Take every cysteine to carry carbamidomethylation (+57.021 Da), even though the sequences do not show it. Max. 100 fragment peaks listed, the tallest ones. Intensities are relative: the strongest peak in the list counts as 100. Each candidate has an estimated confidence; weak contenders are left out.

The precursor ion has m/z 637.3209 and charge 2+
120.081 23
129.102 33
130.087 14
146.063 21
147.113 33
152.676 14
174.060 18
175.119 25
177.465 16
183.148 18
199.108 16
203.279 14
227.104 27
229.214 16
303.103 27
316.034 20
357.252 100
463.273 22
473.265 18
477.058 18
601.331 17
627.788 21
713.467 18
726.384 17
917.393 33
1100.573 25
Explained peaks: 129.102 = y1-18 | 130.087 = y1-17 | 146.063 = a1 | 147.113 = y1 | 174.060 = b1 | 303.103 = b2 | 357.252 = y3 | 713.467 = y6 | 917.393 = b7 | 1100.573 = y9
Candidate: [Acetyl]-MEEEDKLPLK
Estimated confidence: 0.99
Molecular formula: C55H92N12O20S; Calculated mass: 1272.6272 Da; Explained intensity: 52%; Species: Trichoplusia ni; Measured neutral mass: 1272.627 Da; Stretches of unproven order: D5-L7, P8-L9

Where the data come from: The study covers Spodoptera frugiperda and Trichoplusia ni. Recorded for this sample: strain: High Five; material: cells; extract: tryptic peptides, high pH reversed-phase prefractionated; method: MaxQuant Andromeda peak list, HCD FTMS. Proteins were digested with trypsin. Processing: isotope clusters collapsed and converted to charge 1; other peaks left as measured.